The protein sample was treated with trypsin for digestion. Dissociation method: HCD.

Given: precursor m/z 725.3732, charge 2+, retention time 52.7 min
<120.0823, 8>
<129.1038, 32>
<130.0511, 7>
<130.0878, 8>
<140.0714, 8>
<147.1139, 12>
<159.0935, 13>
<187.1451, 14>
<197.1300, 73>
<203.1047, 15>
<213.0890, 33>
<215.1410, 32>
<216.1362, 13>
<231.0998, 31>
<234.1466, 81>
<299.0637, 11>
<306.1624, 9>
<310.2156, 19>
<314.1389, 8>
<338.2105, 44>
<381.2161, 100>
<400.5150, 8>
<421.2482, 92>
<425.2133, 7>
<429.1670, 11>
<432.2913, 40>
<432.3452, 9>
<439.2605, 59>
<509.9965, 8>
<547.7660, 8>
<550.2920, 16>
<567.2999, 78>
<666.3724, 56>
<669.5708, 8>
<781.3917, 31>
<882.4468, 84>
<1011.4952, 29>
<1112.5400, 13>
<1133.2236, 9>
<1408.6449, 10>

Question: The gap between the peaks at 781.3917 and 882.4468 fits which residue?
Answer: Subtraction gives 101.0551, which matches the residue mass of threonine (T) (101.0477).

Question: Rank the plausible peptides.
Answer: [-17.0265]-QLLTETDVWFSK
Confidence: 99%

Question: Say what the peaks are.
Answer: y3 (381.22), b4-H2O (421.25), y7 (882.45), y2 (234.15), y4 (567.30), a2 (197.13), b4 (439.26), y5 (666.37), b3 (338.21), internal-TE-H2O (213.09), y1-H2O (129.10), internal-LT (215.14), internal-TE (231.10), y6 (781.39), y8 (1011.50), a3 (310.22), b5-H2O (550.29), internal-TE-CO (203.10), internal-LT-CO (187.15), y2-H2O (216.14), immonium W (159.09), y9 (1112.54), y1 (147.11), immonium F (120.08), y9-H2O²⁺ (547.77), y1-NH3 (130.09)

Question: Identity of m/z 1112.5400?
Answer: m/z 1112.5400 represents y9, namely the last 9 residues (TETDVWFSK), charge 1+.

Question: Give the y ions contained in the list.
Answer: y1, y2, y3, y4, y5, y6, y7, y8 and y9.

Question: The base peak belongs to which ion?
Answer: The ion at m/z 381.2161 is y3, corresponding to the last 3 residues (FSK), charge 1+.